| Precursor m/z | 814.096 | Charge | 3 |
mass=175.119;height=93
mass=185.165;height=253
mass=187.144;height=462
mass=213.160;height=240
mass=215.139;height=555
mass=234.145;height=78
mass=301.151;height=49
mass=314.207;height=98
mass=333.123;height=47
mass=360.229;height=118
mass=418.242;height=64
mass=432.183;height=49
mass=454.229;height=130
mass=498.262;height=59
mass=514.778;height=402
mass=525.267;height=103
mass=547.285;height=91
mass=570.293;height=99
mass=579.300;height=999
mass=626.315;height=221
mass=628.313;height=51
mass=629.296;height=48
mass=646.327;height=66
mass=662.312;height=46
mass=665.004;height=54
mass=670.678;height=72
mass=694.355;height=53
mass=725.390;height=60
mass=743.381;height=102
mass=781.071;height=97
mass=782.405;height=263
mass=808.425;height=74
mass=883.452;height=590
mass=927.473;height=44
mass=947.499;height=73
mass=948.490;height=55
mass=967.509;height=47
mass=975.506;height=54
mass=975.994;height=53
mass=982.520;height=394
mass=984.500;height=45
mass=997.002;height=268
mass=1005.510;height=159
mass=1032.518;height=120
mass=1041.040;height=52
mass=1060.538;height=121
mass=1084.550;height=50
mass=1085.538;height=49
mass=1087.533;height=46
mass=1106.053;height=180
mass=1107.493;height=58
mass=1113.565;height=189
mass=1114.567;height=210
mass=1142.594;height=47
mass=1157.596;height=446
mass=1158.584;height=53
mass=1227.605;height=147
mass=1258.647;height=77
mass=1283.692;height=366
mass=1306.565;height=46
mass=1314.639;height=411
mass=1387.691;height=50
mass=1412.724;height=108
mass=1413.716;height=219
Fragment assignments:
175.119 y(1)
185.165 a(2)
213.160 b(2)
360.229 b(3)
418.242 y(4)
514.778 y(9)++
547.285 y(5)
570.293 y(10)-H2O++
579.300 y(10)++
662.312 y(6)
694.355 y(18)+++
743.381 y(19)+++
781.071 y(20)+++
808.425 precursor-NH3+++
947.499 b(16)++
997.002 y(17)-NH3++
1005.510 y(17)++
1032.518 y(18)-NH3++
1041.040 y(18)++
1106.053 y(19)-NH3++
1114.567 y(19)++
1157.596 y(10)
1283.692 b(11)
1412.724 b(12)
Likeliest peptide: VLFAPNLAWRDEPLRDEVSGR
Assignment confidence: very likely
Chemical formula: C109H170N32O32
Theoretical neutral mass: 2439.2659 Da
Share of listed intensity explained: 47%
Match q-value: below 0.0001
Protein's organism: Frankia alni
Neutral mass: 2439.266 Da
Residues the ladder does not order: P5-D11, P13-R15, V18-G20
Looks chimeric with: TLVSNMVTGVTAGYSK, 2+, precursor 814.42. Ions: b(2) 215.139, y(2) 234.145, b(3) 314.207, y(4) 454.229, y(5) 525.267, y(6) 626.315, b(6) 646.327, y(8) 782.405, y(9) 883.452, y(10) 982.520, y(11) 1113.565, y(12) 1227.605, y(13) 1314.639

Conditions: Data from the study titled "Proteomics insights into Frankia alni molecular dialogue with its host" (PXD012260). Organism of origin: Frankia alni ACN14a. Experimental condition: strain: ACN14a. The proteins had been digested by trypsin. Acquisition instrument: Q Exactive.